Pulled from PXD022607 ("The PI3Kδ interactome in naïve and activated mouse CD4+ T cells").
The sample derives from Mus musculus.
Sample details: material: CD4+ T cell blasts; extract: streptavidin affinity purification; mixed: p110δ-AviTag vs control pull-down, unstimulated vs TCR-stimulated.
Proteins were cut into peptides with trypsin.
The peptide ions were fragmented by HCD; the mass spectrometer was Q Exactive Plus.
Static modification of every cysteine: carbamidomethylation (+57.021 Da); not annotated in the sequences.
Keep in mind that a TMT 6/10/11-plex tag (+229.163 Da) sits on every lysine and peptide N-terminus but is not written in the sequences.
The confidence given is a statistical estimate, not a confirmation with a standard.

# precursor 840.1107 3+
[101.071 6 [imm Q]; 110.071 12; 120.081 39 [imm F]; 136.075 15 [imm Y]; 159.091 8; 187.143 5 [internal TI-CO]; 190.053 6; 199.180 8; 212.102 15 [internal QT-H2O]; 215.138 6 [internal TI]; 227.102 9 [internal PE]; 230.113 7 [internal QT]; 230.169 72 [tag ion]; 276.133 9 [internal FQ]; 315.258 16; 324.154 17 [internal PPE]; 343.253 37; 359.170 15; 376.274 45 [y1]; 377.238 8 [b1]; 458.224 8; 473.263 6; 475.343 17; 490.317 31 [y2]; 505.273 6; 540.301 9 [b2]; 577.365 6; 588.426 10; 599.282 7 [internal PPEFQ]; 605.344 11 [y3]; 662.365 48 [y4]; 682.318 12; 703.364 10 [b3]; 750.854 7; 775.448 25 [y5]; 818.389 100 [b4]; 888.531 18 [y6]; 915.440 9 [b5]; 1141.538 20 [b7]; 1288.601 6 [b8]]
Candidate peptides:
1) FYYDPPEFQTIIIGDNK [almost certain, 99%]
Formula: C114[13C]8H178N22[15N]2O33 | Calculated monoisotopic mass: 2517.3197 Da | Bonds covered: 13 of 16 | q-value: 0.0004 | Protein match: Histone PARylation factor 1 (Hpf1, Q8CFE2) | Protein's organism: Mus musculus | Residues the ladder does not order: P6-E7, Q9-I11